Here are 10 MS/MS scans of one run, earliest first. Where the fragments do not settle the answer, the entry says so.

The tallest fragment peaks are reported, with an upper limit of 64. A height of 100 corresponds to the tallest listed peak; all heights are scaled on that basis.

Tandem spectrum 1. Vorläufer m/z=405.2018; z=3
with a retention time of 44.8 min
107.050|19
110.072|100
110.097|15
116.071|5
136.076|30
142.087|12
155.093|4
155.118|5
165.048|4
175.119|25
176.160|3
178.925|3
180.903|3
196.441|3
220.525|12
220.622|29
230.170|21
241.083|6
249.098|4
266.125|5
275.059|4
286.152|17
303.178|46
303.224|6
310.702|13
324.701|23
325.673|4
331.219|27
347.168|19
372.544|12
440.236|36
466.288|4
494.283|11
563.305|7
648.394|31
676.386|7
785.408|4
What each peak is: 175.12 is y1, 303.18 is y2, 440.24 is y3, 220.62 is y3++, 331.22 is b1, 494.28 is b2, 286.15 is y2-NH3, 785.41 is y6-H3PO4, 563.31 is b3-H3PO4, 676.39 is b4-H3PO4, 303.22 is a1, 466.29 is a2, 372.54 is p-H3PO4+++, 266.13 is internal HQ, 110.07 is immonium H, 136.08 is immonium Y, 230.17 is cleaved tag
Leading candidate: (+229.16)-TYS(+79.97)LHQR (prob. 99%)
Theoretical neutral mass: 1212.5855 Da
Bonds covered: 5 of 6
Neutral mass: 1212.584 Da
Residues whose order the peaks leave open: S3-L4

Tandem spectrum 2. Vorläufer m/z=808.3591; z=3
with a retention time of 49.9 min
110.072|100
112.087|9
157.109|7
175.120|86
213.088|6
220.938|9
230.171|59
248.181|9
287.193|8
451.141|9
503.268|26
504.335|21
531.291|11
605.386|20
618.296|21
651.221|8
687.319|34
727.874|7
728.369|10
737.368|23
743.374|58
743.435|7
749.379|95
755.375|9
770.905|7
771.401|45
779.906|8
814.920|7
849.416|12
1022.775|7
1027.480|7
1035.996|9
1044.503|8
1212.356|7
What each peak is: 175.12 is y1, 531.29 is y4, 287.19 is b1, 503.27 is b3, 618.30 is b4, 157.11 is y1-H2O, 770.91 is y11-H3PO4++, 687.32 is b5-H3PO4, 112.09 is immonium R-NH3, 230.17 is cleaved tag
Leading candidate: (+229.16)-GTDDS(+79.97)PK(+229.16)NS(+79.97)QEDLQDR (prob. 90%)
Theoretical neutral mass: 2422.0456 Da
Bonds covered: 5 of 15
Neutral mass: 2422.055 Da
Residues whose order the peaks leave open: T2-D3, S5-D12, L13-D15

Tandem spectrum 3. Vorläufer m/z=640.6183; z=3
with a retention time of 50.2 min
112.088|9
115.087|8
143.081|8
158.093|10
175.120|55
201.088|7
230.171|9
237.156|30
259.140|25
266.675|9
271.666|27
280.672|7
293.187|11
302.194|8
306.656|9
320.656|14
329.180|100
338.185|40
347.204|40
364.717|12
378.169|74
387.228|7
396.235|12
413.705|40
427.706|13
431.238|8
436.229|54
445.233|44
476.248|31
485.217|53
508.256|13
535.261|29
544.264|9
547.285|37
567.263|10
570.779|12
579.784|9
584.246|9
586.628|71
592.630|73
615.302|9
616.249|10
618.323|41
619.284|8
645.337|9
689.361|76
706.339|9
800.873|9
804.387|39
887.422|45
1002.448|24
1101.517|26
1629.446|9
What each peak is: 175.12 is y1, 347.20 is y3, 476.25 is y4, 547.29 is y5, 618.32 is y6, 689.36 is y7, 804.39 is y8, 237.16 is b2++, 320.66 is b3++, 378.17 is b4++, 427.71 is b5++, 485.22 is b6++, 616.25 is b8++, 158.09 is y1-NH3, 259.14 is y2-NH3, 887.42 is y9-CH4SO, 1002.45 is y10-CH4SO, 1101.52 is y11-CH4SO, 271.67 is b3-H3PO4++, 329.18 is b4-H3PO4++, 436.23 is b6-H3PO4++, 567.26 is b8-H3PO4++, 619.28 is p-CH4SO+++, 115.09 is internal AA-CO, 143.08 is internal AA, 201.09 is internal AE, 112.09 is immonium R-NH3, 230.17 is cleaved tag
Leading candidate: (+229.16)-SRS(+79.97)DVDM(+15.99)DAAAEATR (prob. 95%); (+229.16)-S(+79.97)RSDVDM(+15.99)DAAAEATR (prob. 5%)
Positional isomers that this scan does not fully resolve.
Theoretical neutral mass: 1918.8295 Da
Bonds covered: 12 of 14
Neutral mass: 1918.833 Da
Residues whose order the peaks leave open: S1-R2, A13-T14

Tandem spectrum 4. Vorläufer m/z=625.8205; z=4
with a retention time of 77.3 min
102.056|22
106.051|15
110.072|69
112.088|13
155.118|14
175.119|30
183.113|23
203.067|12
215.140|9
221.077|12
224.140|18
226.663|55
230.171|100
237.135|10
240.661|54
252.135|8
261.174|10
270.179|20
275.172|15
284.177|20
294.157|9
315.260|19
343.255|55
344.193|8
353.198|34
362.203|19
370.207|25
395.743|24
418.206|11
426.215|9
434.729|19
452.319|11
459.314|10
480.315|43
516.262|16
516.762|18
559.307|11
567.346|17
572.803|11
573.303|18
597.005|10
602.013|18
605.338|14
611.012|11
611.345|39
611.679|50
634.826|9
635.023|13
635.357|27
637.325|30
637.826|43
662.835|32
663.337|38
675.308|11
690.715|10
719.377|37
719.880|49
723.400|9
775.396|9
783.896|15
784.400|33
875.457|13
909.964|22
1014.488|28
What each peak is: 175.12 is y1, 418.21 is y3, 675.31 is y5, 1014.49 is y8, 662.84 is y11++, 719.38 is y12++, 783.90 is y13++, 343.26 is b1, 480.32 is b2, 240.66 is b2++, 567.35 is b3, 284.18 is b3++, 275.17 is b3-H2O++, 723.40 is b5-H3PO4, 362.20 is b5-H3PO4++, 315.26 is a1, 452.32 is a2, 102.06 is immonium E, 110.07 is immonium H, 112.09 is immonium R-NH3, 230.17 is cleaved tag, 663.34 is y11++ 13C, 719.88 is y12++ 13C
Leading candidate: (+229.16)-LHSS(+79.97)SLELGPRPLEQENER (prob. 65%); (+229.16)-LHSSS(+79.97)LELGPRPLEQENER (prob. 30%)
Positional isomers that this scan does not fully resolve.
Neutral mass: 2499.253 Da

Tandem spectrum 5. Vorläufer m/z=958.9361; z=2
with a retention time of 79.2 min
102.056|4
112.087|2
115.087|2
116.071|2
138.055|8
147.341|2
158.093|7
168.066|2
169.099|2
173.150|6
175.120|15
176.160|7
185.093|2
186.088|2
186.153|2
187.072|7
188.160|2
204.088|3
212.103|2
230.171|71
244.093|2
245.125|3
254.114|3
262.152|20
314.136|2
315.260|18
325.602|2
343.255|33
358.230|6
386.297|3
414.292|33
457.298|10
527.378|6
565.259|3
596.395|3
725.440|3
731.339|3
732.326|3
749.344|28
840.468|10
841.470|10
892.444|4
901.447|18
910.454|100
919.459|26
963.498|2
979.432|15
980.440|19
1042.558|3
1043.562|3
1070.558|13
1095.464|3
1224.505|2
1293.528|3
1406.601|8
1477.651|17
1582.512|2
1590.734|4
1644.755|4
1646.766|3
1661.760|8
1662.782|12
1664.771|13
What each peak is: 175.12 is y1, 262.15 is y2, 565.26 is y5, 749.34 is y7, 979.43 is y9, 343.26 is b1, 414.29 is b2, 527.38 is b3, 158.09 is y1-NH3, 245.13 is y2-NH3, 731.34 is y7-H2O, 596.40 is b4-H3PO4, 725.44 is b5-H3PO4, 840.47 is b6-H3PO4, 1070.56 is b8-H3PO4, 315.26 is a1, 386.30 is a2, 314.14 is internal EPS, 102.06 is immonium E, 112.09 is immonium R-NH3, 230.17 is cleaved tag, 841.47 is b6-H3PO4 13C
Leading candidate: (+229.16)-LALS(+79.97)EDTEPSSSESR (prob. 99%)
Theoretical neutral mass: 1915.8615 Da
Bonds covered: 8 of 14
Neutral mass: 1915.858 Da
Residues whose order the peaks leave open: S4-D6, T7-E8, P9-S10, S11-E13

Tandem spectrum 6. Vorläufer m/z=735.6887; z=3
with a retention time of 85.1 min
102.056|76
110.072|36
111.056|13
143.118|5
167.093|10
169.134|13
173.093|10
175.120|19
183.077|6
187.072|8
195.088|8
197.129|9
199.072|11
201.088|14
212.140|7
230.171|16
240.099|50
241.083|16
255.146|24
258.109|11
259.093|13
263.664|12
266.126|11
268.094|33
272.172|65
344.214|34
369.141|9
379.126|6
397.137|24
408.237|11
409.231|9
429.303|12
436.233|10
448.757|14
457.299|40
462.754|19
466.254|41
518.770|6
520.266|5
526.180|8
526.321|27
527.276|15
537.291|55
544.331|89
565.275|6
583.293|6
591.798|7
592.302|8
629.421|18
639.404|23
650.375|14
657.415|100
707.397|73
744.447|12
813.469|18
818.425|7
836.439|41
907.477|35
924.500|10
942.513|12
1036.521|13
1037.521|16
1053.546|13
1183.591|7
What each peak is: 175.12 is y1, 272.17 is y2, 409.23 is y3, 466.25 is y4, 537.29 is y5, 650.38 is y6, 707.40 is y7, 836.44 is y8, 907.48 is y9, 1036.52 is y10, 344.21 is b1, 457.30 is b2, 544.33 is b3, 657.42 is b4, 744.45 is b5, 255.15 is y2-NH3, 520.27 is y5-NH3, 818.43 is y8-H2O, 526.32 is b3-H2O, 639.40 is b4-H2O, 813.47 is b6-H3PO4, 942.51 is b7-H3PO4, 429.30 is a2, 629.42 is a4, 167.09 is internal GH-CO, 173.09 is internal EA-CO, 183.08 is internal EA-H2O, 187.07 is internal EG, 195.09 is internal GH, 201.09 is internal EA, 240.10 is internal AEG-H2O, 241.08 is internal EE-H2O, 258.11 is internal AEG, 259.09 is internal EE, 266.13 is internal AGH, 102.06 is immonium E, 110.07 is immonium H, 230.17 is cleaved tag, 1037.52 is y10 13C
Leading candidate: (+229.16)-NISLSS(+79.97)EEEAEGLAGHPR (prob. 95%)
Theoretical neutral mass: 2204.0313 Da
Bonds covered: 15 of 17
Neutral mass: 2204.044 Da
Residues whose order the peaks leave open: S6-E8

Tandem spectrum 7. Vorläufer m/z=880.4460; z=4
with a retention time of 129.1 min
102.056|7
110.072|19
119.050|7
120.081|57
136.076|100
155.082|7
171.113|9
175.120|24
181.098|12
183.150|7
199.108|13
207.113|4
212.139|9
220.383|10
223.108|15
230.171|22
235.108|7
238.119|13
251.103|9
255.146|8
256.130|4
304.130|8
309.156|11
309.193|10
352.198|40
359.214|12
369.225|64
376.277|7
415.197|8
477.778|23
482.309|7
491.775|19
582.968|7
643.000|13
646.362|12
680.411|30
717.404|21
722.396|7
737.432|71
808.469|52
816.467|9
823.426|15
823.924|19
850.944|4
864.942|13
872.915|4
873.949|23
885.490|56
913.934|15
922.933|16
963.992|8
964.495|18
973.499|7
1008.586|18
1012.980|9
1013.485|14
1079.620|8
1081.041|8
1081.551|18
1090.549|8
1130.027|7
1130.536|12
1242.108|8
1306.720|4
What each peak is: 175.12 is y1, 369.23 is y3, 482.31 is y4, 680.41 is y6, 737.43 is y7, 808.47 is y8, 1008.59 is y10, 1079.62 is y11, 359.21 is b1, 646.36 is b4, 717.40 is b5, 816.47 is b6, 922.93 is b15++, 255.15 is y2-NH3, 352.20 is y3-NH3, 885.49 is b7-H3PO4, 1306.72 is b11-H3PO4, 722.40 is b12-H3PO4++, 823.43 is b14-H3PO4++, 873.95 is b15-H3PO4++, 913.93 is b15-H2O++, 1012.98 is b17-H2O++, 1130.03 is b19-H2O++, 155.08 is internal GP, 171.11 is internal AV, 181.10 is internal TP-H2O, 199.11 is internal TP, 207.11 is internal FS-CO, 223.11 is internal SY-CO, 235.11 is internal FS, 238.12 is internal GPT-H2O, 251.10 is internal SY, 256.13 is internal GPT, 309.16 is internal PPN, 102.06 is immonium E, 110.07 is immonium H, 120.08 is immonium F, 136.08 is immonium Y, 230.17 is cleaved tag, 823.92 is b14-H3PO4++ 13C, 1013.49 is b17-H2O++ 13C, 1130.54 is b19-H2O++ 13C
Leading candidate: (+229.16)-ELSSAVS(+79.97)PPNLHSDTPTFSYASLAGPTIPPR (prob. 99%)
Theoretical neutral mass: 3517.7333 Da
Bonds covered: 13 of 30
Neutral mass: 3517.755 Da
Residues whose order the peaks leave open: L2-S4, S7-T15, P16-Y20, S22-L23, P26-T27

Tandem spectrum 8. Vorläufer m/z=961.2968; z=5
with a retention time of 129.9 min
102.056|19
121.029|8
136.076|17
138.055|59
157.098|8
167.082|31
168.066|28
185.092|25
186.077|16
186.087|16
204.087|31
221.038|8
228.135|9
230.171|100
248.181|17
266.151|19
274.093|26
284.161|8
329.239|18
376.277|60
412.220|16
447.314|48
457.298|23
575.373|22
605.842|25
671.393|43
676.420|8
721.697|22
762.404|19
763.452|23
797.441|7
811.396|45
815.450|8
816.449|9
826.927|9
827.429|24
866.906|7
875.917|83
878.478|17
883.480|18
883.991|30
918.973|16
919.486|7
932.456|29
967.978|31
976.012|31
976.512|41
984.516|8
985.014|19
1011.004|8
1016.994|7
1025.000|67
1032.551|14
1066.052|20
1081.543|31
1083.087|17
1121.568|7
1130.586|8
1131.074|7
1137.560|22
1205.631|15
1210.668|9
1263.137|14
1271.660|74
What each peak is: 376.28 is y1, 447.31 is y2, 575.37 is y3, 676.42 is y4, 763.45 is y5, 878.48 is y6, 1137.56 is y9, 984.52 is y15++, 1066.05 is y16++, 1271.66 is y20++, 329.24 is b1, 457.30 is b2, 671.39 is b4, 815.45 is b6, 811.40 is b13++, 875.92 is b14++, 932.46 is b15++, 967.98 is b16++, 1025.00 is b17++, 1081.54 is b18++, 1131.07 is b19++, 1121.57 is y17-NH3++, 1263.14 is y20-NH3++, 797.44 is b6-H2O, 1210.67 is b10-H3PO4, 605.84 is b10-H3PO4++, 762.40 is b13-H3PO4++, 826.93 is b14-H3PO4++, 866.91 is b14-H2O++, 976.01 is b17-H3PO4++, 1032.55 is b18-H3PO4++, 157.10 is internal PS-CO, 167.08 is internal PS-H2O, 185.09 is internal PS, 186.09 is internal AN, 228.14 is internal QV, 266.15 is internal VPS-H2O, 284.16 is internal VPS, 412.22 is internal PSVQ, 102.06 is immonium E, 136.08 is immonium Y, 230.17 is cleaved tag, 976.51 is b17-H3PO4++ 13C, 985.01 is y15++ 13C
Leading candidate: (+229.16)-VQVDGSIGRS(+79.97)PTDEIANLVPSVQYSDK(+229.16)ASLGSDDSTQAK(+229.16) (prob. 95%)
Theoretical neutral mass: 4801.4268 Da
Bonds covered: 20 of 38
Neutral mass: 4801.448 Da
Residues whose order the peaks leave open: V3-D4, G5-S6, I7-D13, P20-Q23, S25-L30, G31-D33

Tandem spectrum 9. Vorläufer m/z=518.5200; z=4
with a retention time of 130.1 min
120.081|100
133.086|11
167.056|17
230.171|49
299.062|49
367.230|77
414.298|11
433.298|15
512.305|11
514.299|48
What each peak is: 433.30 is y2, 367.23 is b1, 514.30 is b2, 120.08 is immonium F, 230.17 is cleaved tag
Leading candidate: (+229.16)-HFPLDLRTS(+79.97)M(+15.99)DGK(+229.16) (prob. 55%); (+229.16)-HFPLDLRT(+79.97)SM(+15.99)DGK(+229.16) (prob. 35%)
Positional isomers that this scan does not fully resolve.
Neutral mass: 2070.051 Da

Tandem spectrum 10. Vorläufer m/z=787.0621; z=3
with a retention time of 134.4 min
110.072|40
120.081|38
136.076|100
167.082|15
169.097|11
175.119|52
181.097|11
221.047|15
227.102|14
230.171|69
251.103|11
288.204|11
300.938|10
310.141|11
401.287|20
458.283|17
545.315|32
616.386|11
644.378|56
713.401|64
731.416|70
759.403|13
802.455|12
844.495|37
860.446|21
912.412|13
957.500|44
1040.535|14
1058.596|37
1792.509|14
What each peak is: 175.12 is y1, 288.20 is y2, 401.29 is y3, 759.40 is y6, 860.45 is y7, 957.50 is y8, 458.28 is b2, 545.32 is b3, 644.38 is b4, 731.42 is b5, 844.50 is b6, 1058.60 is b8, 1040.54 is y9-H3PO4, 713.40 is b5-H2O, 616.39 is a4, 136.08 is immonium Y, 230.17 is cleaved tag
Leading candidate: (+229.16)-IDSVSLVDYT(+79.97)PTDQDLLR (prob. 95%)
Theoretical neutral mass: 2358.1559 Da
Bonds covered: 12 of 17
Neutral mass: 2358.164 Da
Residues whose order the peaks leave open: I1-D2, V7-D8, Y9-T10, D13-D15

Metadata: Taxonomy: Mus musculus. Experimental condition: method: TMT labelled, phosphopeptide enrichment, LC-MS/MS. Digestion was done with trypsin. Peptide fragmentation: HCD.